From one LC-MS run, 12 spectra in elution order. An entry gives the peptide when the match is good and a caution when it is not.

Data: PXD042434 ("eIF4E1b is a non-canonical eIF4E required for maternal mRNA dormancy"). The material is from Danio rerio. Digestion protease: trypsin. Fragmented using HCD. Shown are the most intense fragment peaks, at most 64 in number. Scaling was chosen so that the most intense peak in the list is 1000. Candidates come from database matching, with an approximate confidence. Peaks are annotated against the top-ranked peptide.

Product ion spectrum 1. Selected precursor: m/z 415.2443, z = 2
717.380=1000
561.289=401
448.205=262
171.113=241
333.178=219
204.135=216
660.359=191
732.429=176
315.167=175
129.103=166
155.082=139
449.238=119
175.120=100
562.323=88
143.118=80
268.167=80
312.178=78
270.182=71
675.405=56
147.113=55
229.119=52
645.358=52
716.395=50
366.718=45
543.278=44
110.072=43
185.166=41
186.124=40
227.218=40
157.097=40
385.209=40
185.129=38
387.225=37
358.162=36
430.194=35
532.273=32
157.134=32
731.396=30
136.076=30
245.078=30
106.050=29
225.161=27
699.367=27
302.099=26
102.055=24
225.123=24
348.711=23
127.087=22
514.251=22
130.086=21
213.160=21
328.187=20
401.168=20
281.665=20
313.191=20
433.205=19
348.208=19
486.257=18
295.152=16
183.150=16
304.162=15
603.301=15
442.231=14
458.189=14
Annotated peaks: y1 175.120; y2 312.178; y3 449.238; y4 562.323; y4++ 281.665; y5 675.405; y6 732.429; y6++ 366.718; b2 155.082; b3 268.167; b6++ 328.187; y2-NH3 295.152; a2 127.087; imm H 110.072
Candidates, best first:
  PGLIHHR | 0.99
Modifications: none | Chemical formula: C37H60N14O8 | Monoisotopic mass: 828.4719 Da | Intensity explained: 19% | Residues the ladder does not order: none

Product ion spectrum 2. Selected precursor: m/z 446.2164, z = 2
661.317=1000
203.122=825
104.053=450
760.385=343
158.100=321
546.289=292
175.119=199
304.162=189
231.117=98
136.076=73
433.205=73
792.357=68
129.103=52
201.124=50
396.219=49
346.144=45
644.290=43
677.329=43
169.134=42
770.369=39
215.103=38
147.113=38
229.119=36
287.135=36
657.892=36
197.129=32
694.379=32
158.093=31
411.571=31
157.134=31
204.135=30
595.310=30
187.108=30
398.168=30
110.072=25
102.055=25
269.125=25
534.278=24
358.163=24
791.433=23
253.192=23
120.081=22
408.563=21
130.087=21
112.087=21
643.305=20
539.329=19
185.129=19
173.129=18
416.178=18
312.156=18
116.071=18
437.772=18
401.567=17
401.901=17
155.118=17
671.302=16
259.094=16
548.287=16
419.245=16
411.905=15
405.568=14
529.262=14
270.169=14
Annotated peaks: y1 175.119; y2 304.162; y3 433.205; y4 546.289; y5 661.317; y6 760.385; b2 231.117; b3 346.144; y1-NH3 158.093; y2-NH3 287.135; y3-NH3 416.178; y4-NH3 529.262; y5-H2O 643.305; y5-NH3 644.290; a2 203.122; int VD-CO 187.108; int DL-CO 201.124; int VD 215.103; int DL 229.119; int EE 259.094; int DLE 358.163; imm E 102.055; imm M 104.053; imm R-NH3 112.087
Candidates, best first:
  MVDLEER | 0.99
Modifications: none | Chemical formula: C36H62N10O14S | Monoisotopic mass: 890.4168 Da | Intensity explained: 74% | Residues the ladder does not order: none

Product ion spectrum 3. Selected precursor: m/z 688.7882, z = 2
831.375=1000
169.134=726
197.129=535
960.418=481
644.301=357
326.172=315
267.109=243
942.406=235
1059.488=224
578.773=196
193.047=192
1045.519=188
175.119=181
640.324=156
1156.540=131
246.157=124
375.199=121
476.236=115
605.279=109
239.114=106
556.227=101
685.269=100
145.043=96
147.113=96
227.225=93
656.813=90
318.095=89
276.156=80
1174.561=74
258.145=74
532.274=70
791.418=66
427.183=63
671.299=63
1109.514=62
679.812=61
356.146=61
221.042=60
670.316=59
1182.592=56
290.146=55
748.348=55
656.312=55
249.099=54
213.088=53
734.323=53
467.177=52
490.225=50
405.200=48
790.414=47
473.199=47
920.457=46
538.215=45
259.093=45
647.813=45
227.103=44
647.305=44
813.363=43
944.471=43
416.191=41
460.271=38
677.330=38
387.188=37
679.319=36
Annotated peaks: y1 147.113; y2 276.156; y3 405.200; y4 476.236; y5 605.279; y6 734.323; y7 831.375; y7++ 416.191; y8 960.418; y9 1059.488; y10 1156.540; y10++ 578.773; b2 221.042; b3 318.095; y2-H2O 258.145; y3-H2O 387.188; y7-H2O 813.363; y8-H2O 942.406; a2 193.047; int PVE 326.172; int EPE 356.146; int PEEA 427.183; int PEEAE 556.227; int PEEAEE 685.269
Candidates, best first:
  C[+45.9877]APVEPEEAEEK | 0.90

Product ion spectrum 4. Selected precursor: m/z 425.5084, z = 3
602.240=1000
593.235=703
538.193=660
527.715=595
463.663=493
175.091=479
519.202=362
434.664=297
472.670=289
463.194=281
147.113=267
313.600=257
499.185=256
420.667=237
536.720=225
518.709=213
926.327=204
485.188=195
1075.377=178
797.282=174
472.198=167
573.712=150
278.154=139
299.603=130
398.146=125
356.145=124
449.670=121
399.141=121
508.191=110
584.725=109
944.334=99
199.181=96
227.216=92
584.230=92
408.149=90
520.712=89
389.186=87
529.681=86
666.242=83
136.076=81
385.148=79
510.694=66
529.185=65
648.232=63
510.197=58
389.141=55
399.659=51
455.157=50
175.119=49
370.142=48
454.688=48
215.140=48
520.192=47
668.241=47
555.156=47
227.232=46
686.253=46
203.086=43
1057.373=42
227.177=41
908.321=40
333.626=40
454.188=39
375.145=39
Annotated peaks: y1 147.113; y2 278.154; y8++ 536.720; y9++ 602.240; b2 203.086; y3-H2O 389.186; y8-H2O++ 527.715; y9-H2O++ 593.235; a2 175.091; int ME[Cation:Ca]QQ 555.156
Candidates, best first:
  AMEQQLEEMK with a calcium ion in place of two protons (+37.947 Da); the site is not settled | 0.30
  something unlisted | 0.70

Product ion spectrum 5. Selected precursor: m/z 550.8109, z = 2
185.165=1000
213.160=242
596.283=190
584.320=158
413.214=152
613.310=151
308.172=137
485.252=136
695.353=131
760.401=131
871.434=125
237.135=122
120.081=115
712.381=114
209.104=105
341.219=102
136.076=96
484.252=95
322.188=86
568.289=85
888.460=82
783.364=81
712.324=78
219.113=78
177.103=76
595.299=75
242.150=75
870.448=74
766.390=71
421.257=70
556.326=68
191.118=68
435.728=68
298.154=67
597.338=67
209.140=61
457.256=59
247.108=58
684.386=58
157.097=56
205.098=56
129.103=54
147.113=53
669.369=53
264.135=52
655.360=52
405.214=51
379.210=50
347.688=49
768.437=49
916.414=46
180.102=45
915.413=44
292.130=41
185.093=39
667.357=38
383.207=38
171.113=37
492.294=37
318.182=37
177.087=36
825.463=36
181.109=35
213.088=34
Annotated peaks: y2 177.087; y4 413.214; y5 484.252; y6 597.338; y7 760.401; y8 888.460; b2 213.160; b3 341.219; b7 825.463; y8-H2O 870.448; y8-NH3 871.434; y8-H2O++ 435.728; a2 185.165; int AHV 308.172; int LAH 322.188; int AHVA 379.210; int IQY 405.214; int LAHV 421.257; int YLAH 485.252; imm Y 136.076
Candidates, best first:
  VIQYLAHVAS | 0.99
Modifications: none | Chemical formula: C51H81N13O14 | Monoisotopic mass: 1099.6026 Da | Intensity explained: 48% | Residues the ladder does not order: V1-I2, A9-S10

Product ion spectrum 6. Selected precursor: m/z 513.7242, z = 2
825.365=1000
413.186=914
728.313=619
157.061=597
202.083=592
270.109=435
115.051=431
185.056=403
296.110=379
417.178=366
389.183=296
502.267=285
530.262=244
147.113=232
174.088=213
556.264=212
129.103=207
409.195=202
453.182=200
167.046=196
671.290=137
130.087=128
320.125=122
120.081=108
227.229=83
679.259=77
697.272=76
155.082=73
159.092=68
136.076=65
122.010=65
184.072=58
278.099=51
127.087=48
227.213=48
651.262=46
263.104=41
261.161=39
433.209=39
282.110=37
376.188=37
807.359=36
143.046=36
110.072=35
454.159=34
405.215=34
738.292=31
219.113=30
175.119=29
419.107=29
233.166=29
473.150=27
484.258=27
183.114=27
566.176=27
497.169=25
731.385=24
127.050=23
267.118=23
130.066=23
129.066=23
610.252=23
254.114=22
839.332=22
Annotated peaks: y1 147.113; y2 296.110; y3 409.195; y4 556.264; y5 671.290; y6 728.313; y7 825.365; y7++ 413.186; b2 202.083; y1-H2O 129.103; y1-NH3 130.087; y2-H2O 278.099; y7-H2O 807.359; b2-H2O 184.072; b2-NH3 185.056; b3-NH3 282.110; b5-NH3 454.159; a2 174.088; int PG-CO 127.087; int PG 155.082; int FL-CO 233.166; int FL 261.161; int DF 263.104; int PGD 270.109; int GDF 320.125; int DFL 376.188; int PGDF 417.178; int GDFL 433.209; int PGDFL 530.262; int PGDFLC[+45.9877] 679.259; imm F 120.081
Candidates, best first:
  SNPGDFLC[+45.9877]K | 0.90

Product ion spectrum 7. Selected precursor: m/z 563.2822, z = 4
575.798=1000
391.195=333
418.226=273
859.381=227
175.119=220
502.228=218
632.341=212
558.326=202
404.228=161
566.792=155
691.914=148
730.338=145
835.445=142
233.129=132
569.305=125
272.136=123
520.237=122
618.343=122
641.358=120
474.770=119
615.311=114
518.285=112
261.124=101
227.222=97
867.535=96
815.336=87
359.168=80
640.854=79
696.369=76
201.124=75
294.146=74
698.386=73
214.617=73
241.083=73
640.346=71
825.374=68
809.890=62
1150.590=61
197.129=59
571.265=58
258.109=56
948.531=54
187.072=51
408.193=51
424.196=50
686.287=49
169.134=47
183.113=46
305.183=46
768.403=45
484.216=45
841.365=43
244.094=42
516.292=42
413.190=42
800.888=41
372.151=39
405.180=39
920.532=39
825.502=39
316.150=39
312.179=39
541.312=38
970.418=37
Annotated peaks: y1 175.119; y3 391.195; y4 502.228; y5 615.311; y6 730.338; y7 859.381; b5 641.358; b6 698.386; b7 835.445; b7++ 418.226; b8 948.531; b8++ 474.770; b9++ 518.285; b10 1150.590; b10++ 575.798; b11++ 632.341; b12++ 696.369; y4-H2O 484.216; y7-H2O 841.365; y8-NH3 970.418; b5-H2O++ 312.179; b10-H2O++ 566.792; b14-NH3++ 809.890; a8 920.532; int IS-H2O 183.113; int EG 187.072; int IS 201.124; int QE 258.109; int ISD 316.150
Candidates, best first:
  IRELEGHISDLQEDLE[Dehydrated]SER | 0.80
  something unlisted | 0.20

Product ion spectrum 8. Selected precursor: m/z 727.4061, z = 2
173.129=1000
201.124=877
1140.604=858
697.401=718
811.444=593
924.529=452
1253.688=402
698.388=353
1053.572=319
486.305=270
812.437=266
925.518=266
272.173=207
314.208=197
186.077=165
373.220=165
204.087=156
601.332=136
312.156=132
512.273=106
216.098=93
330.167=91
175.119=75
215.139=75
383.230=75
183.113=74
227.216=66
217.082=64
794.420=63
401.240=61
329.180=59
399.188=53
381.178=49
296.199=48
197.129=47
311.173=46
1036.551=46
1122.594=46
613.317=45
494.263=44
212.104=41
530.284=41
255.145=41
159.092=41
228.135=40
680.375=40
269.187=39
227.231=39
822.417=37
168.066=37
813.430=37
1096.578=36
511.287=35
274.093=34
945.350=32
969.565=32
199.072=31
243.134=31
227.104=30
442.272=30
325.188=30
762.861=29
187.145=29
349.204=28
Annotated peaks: y1 175.119; y2 272.173; y3 373.220; y4 486.305; y6 697.401; y6++ 349.204; y7 811.444; y8 924.529; y9 1053.572; y10 1140.604; y11 1253.688; b2 201.124; b3 314.208; b4 401.240; b5 530.284; y2-NH3 255.145; y6-NH3 680.375; y7-NH3 794.420; y9-NH3 1036.551; y10-H2O 1122.594; b2-H2O 183.113; b3-H2O 296.199; b4-H2O 383.230; b5-H2O 512.273; a2 173.129; int LT-CO 187.145; int LT-H2O 197.129; int SQ[Deamidated]-H2O 199.072; int NP 212.104; int LT 215.139; int SQ[Deamidated] 217.082; int IN 228.135; int Q[Deamidated]I 243.134; int NLT-H2O 311.173; int LSQ[Deamidated]-H2O 312.156; int INP 325.188; int NLT 329.180; int LSQ[Deamidated] 330.167
Candidates, best first:
  SILSQ[Deamidated]INPNLTPR | 0.98
Modifications: deamidation on Q5 | Chemical formula: C63H108N18O21 | Monoisotopic mass: 1452.7936 Da | Intensity explained: 78% | Residues the ladder does not order: S1-I2, P8-N9

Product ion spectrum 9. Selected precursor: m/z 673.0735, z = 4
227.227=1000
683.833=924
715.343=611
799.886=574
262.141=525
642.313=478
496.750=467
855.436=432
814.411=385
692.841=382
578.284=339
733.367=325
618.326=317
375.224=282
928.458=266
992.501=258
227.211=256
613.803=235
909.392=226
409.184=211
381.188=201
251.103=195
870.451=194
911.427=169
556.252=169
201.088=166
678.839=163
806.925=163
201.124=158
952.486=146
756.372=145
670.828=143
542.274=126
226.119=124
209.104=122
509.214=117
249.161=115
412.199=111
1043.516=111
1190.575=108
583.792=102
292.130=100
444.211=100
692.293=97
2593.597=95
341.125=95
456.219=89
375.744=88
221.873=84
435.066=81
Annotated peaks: y2 262.141; y3 375.224; y5 618.326; y6 715.343; y7 814.411; y8 928.458; b2 201.088; b4 409.184; b5 556.252; b7 756.372; b8 855.436; b9 992.501; b9++ 496.750; b10++ 578.284; b11++ 613.803; b12++ 642.313; b13++ 692.841; b15++ 799.886; y8-NH3 911.427; y8-NH3++ 456.219; b13-H2O++ 683.833; b14-H2O++ 733.367; a4 381.188; int SL 201.124; int AH 209.104; int YAG 292.130; int N[Ammonia-loss]GW 341.125
Candidates, best first:
  AEAHFSLVHYAGTVDYNVN[Ammonia-loss]GWLDK | 0.75
  something unlisted | 0.25

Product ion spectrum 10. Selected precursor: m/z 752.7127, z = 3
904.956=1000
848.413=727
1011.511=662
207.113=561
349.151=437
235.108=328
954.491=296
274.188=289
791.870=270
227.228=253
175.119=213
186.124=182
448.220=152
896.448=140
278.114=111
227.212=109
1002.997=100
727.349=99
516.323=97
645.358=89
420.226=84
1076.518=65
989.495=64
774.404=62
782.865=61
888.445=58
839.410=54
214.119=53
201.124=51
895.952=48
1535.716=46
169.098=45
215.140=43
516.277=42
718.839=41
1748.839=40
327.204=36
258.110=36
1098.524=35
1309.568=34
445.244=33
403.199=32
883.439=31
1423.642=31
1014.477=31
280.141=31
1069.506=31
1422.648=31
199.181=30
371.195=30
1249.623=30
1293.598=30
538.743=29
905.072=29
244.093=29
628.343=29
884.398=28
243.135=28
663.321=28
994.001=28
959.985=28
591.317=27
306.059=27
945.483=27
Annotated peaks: no ion series assigned
Candidates, best first: no reliable match

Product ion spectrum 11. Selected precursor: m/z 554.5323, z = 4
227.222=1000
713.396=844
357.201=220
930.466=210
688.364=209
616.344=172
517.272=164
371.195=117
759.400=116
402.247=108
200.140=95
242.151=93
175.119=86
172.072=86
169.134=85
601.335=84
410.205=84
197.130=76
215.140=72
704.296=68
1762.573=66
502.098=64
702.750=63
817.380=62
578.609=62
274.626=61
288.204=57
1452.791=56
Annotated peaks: y1 175.119; y2 288.204; y5 601.335; y6 688.364; y7 759.400; b2 242.151; b3 371.195; b7 817.380; b8 930.466
Candidates, best first:
  LQEISDMLQNIGNASET[Dehydrated]TLR | 0.15
  LQEISDMLQNIGNASETT[Dehydrated]LR | 0.15
  LQEISDMLQNIGNASE[Dehydrated]TTLR | 0.05
  something unlisted | 0.65

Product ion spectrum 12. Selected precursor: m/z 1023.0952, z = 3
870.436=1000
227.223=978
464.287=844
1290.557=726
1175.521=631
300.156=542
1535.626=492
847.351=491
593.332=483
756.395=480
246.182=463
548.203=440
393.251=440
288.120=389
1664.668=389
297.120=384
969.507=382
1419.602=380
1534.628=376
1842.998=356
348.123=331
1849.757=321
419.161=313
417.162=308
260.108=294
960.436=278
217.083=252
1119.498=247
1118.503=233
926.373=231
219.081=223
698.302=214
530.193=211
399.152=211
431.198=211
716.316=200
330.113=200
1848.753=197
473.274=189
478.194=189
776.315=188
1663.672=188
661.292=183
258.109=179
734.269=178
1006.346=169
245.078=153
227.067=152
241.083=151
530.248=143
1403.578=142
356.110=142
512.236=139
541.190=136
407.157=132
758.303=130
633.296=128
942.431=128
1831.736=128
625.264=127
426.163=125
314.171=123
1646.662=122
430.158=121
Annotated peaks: y2 246.182; y3 393.251; y4 464.287; y5 593.332; y6 756.395; y7 870.436; y8 969.507; y9 1118.503; y10 1175.521; y11 1290.557; y12 1419.602; y13 1534.628; y14 1663.672; y16 1848.753; b2 219.081; b3 348.123; b4 419.161; b5 548.203; b6 661.292; b7 776.315; b8 847.351; b9 960.436; y16-NH3 1831.736; b3-H2O 330.113; b5-H2O 530.193; b7-H2O 758.303; b9-H2O 942.431; a6 633.296; int SE 217.083; int ED-H2O 227.067; int ED 245.078; int QE 258.109; int MQ 260.108; int SEA 288.120; int IDA 300.156; int AEI 314.171; int NYE 407.157; int SEAE 417.162; int GQED 430.158; int DALM 431.198; int NYEA 478.194; y9 isotope 1119.498; y13 isotope 1535.626; y16 isotope 1849.757
Candidates, best first:
  MSEAEIDALMQGQEDEN[+0.9840]GC[+45.9877]VNYEAFVK | 0.90